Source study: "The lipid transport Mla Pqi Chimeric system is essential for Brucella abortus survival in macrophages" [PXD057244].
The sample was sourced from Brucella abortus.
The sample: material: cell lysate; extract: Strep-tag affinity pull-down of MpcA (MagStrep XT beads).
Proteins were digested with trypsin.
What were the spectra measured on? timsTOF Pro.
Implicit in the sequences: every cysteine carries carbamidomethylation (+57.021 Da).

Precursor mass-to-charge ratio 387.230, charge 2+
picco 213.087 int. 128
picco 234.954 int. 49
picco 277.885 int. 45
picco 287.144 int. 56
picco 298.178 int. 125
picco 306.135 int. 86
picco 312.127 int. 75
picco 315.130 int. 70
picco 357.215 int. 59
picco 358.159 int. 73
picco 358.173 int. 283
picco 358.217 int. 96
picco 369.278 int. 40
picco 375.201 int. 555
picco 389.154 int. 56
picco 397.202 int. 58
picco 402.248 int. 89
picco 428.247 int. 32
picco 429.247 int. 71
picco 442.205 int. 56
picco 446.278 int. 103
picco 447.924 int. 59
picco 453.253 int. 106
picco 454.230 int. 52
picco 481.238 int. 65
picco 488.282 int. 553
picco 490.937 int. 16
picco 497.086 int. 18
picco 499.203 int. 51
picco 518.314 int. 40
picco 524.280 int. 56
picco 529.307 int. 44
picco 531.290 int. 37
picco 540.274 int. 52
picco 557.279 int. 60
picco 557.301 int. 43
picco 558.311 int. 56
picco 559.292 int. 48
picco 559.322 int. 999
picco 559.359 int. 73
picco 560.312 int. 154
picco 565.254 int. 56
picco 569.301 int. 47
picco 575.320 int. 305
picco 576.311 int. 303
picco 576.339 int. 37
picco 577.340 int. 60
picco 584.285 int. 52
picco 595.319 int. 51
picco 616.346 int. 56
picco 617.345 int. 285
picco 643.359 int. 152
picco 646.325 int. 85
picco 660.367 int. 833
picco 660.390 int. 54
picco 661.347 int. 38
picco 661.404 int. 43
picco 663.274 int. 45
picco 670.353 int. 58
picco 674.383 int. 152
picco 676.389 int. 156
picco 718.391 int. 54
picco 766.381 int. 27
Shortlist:
  ITAIAER	probable, 95%
Theoretical neutral mass: 772.4443 Da
Backbone bonds with an ion: 4 of 6
Neutral mass: 772.445 Da
Residues the ladder does not order: A5-R7
Labelled peaks:
picco 213.087 int. 128 = ?
picco 234.954 int. 49 = ?
picco 277.885 int. 45 = ?
picco 287.144 int. 56 = ?
picco 298.178 int. 125 = ?
picco 306.135 int. 86 = ?
picco 312.127 int. 75 = ?
picco 315.130 int. 70 = ?
picco 357.215 int. 59 = int TAIA
picco 358.159 int. 73 = ?
picco 358.173 int. 283 = y3-NH3
picco 358.217 int. 96 = ?
picco 369.278 int. 40 = ?
picco 375.201 int. 555 = y3
picco 389.154 int. 56 = ?
picco 397.202 int. 58 = ?
picco 402.248 int. 89 = ?
picco 428.247 int. 32 = ?
picco 429.247 int. 71 = ?
picco 442.205 int. 56 = ?
picco 446.278 int. 103 = ?
picco 447.924 int. 59 = ?
picco 453.253 int. 106 = ?
picco 454.230 int. 52 = ?
picco 481.238 int. 65 = ?
picco 488.282 int. 553 = y4
picco 490.937 int. 16 = ?
picco 497.086 int. 18 = ?
picco 499.203 int. 51 = ?
picco 518.314 int. 40 = ?
picco 524.280 int. 56 = ?
picco 529.307 int. 44 = ?
picco 531.290 int. 37 = ?
picco 540.274 int. 52 = ?
picco 557.279 int. 60 = ?
picco 557.301 int. 43 = ?
picco 558.311 int. 56 = ?
picco 559.292 int. 48 = ?
picco 559.322 int. 999 = y5
picco 559.359 int. 73 = ?
picco 560.312 int. 154 = ?
picco 565.254 int. 56 = ?
picco 569.301 int. 47 = ?
picco 575.320 int. 305 = ?
picco 576.311 int. 303 = ?
picco 576.339 int. 37 = ?
picco 577.340 int. 60 = ?
picco 584.285 int. 52 = ?
picco 595.319 int. 51 = ?
picco 616.346 int. 56 = ?
picco 617.345 int. 285 = ?
picco 643.359 int. 152 = ?
picco 646.325 int. 85 = ?
picco 660.367 int. 833 = y6
picco 660.390 int. 54 = ?
picco 661.347 int. 38 = ?
picco 661.404 int. 43 = ?
picco 663.274 int. 45 = ?
picco 670.353 int. 58 = ?
picco 674.383 int. 152 = ?
picco 676.389 int. 156 = ?
picco 718.391 int. 54 = ?
picco 766.381 int. 27 = ?